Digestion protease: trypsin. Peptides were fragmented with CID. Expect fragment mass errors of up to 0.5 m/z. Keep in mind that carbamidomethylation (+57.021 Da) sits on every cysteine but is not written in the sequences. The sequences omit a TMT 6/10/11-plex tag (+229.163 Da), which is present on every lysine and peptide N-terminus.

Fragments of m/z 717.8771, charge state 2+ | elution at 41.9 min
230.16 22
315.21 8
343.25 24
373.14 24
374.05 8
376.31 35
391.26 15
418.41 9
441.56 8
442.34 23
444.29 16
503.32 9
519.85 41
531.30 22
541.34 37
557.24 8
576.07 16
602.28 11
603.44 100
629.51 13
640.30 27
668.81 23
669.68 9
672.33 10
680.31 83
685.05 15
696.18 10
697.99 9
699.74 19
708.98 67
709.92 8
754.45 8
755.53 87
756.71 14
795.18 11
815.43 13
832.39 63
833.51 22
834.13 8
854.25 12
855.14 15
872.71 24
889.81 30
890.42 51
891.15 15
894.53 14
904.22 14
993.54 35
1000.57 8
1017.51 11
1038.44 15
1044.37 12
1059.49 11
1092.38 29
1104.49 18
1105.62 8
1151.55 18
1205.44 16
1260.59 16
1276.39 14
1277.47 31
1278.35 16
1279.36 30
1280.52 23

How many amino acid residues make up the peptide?
Its length is 10 residues.

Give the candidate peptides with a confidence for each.
LVVVDCESER, probability 99%

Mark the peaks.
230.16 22 unknown
315.21 8 a1
343.25 24 b1
373.14 24 y3-18
374.05 8 y3-18 iso1
376.31 35 unknown
391.26 15 y3
418.41 9 unknown
441.56 8 unknown
442.34 23 b2
444.29 16 unknown
503.32 9 unknown
519.85 41 unknown
531.30 22 unknown
541.34 37 b3
557.24 8 unknown
576.07 16 unknown
602.28 11 unknown
603.44 100 unknown
629.51 13 unknown
640.30 27 unknown
668.81 23 unknown
669.68 9 unknown
672.33 10 unknown
680.31 83 y5
685.05 15 unknown
696.18 10 unknown
697.99 9 unknown
699.74 19 unknown
708.98 67 p-18^2
709.92 8 unknown
754.45 8 unknown
755.53 87 b5
756.71 14 b5 iso1
795.18 11 y6
815.43 13 unknown
832.39 63 unknown
833.51 22 unknown
834.13 8 unknown
854.25 12 unknown
855.14 15 unknown
872.71 24 unknown
889.81 30 unknown
890.42 51 unknown
891.15 15 unknown
894.53 14 unknown
904.22 14 unknown
993.54 35 y8
1000.57 8 unknown
1017.51 11 unknown
1038.44 15 unknown
1044.37 12 unknown
1059.49 11 unknown
1092.38 29 y9
1104.49 18 unknown
1105.62 8 unknown
1151.55 18 unknown
1205.44 16 unknown
1260.59 16 b9
1276.39 14 unknown
1277.47 31 unknown
1278.35 16 unknown
1279.36 30 unknown
1280.52 23 unknown

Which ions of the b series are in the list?
b1, b2, b3, b5 and b9.

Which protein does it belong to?
Glutamate receptor 1 (GRIA1, P42261, Homo sapiens), residues 199 to 208; number of other genes with the same peptide: 1.